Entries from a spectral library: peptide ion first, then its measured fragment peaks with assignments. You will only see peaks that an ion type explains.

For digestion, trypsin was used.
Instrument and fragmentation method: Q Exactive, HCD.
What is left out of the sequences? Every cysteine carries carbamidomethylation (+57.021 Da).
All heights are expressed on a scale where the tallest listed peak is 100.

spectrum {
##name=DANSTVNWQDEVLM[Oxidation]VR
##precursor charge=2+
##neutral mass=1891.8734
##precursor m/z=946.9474
{158.093, 11} [y1-NH3+]
{159.077, 16} [a2+]
{175.118, 61} [y1+]
{186.088, 24} [int(AN)]
{187.071, 41} [b2+]
{202.082, 25} [int(NS)]
{214.118, 12} [int(VN)]
{274.188, 31} [y2+]
{301.111, 48} [b3+]
{357.224, 16} [y3-CH4SO+]
{370.136, 29} [b4-H2O+]
{388.143, 18} [b4+]
{421.222, 35} [y3+]
{470.309, 25} [y4-CH4SO+]
{471.182, 60} [b5-H2O+]
{534.303, 52} [y4+]
{569.373, 22} [y5-CH4SO+]
{570.251, 38} [b6-H2O+]
{588.264, 11} [b6+]
{633.374, 18} [y5+]
{698.415, 30} [y6-CH4SO+]
{762.417, 36} [y6+]
{813.444, 36} [y7-CH4SO+]
{877.441, 60} [y7+]
{941.497, 43} [y8-CH4SO+]
{1005.502, 76} [y8+]
{1191.580, 71} [y9+]
{1241.623, 100} [y10-CH4SO+]
{1305.620, 78} [y10+]
{1340.686, 38} [y11-CH4SO+]
{1404.691, 23} [y11+]
{1505.736, 13} [y12+]
}
How sure: 0.99

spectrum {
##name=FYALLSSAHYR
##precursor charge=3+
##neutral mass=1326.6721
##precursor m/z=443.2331
{110.072, 9} [imm H]
{120.081, 100} [imm F]
{136.076, 48} [imm Y]
{157.133, 20} [int(AL-CO)]
{173.128, 3} [int(LS-CO)]
{175.119, 13} [y1+]
{185.128, 13} [int(AL)]
{201.124, 4} [int(LS)]
{207.114, 6} [int(YA-CO)]
{235.108, 5} [int(YA)]
{283.144, 23} [a2+]
{311.138, 6} [b2+]
{317.159, 4} [y5++]
{338.181, 3} [y2+]
{360.674, 6} [y6++]
{475.240, 6} [y3+]
{546.281, 4} [y4+]
{633.312, 10} [y5+]
{720.342, 30} [y6+]
{833.425, 17} [y7+]
}
How sure: 0.99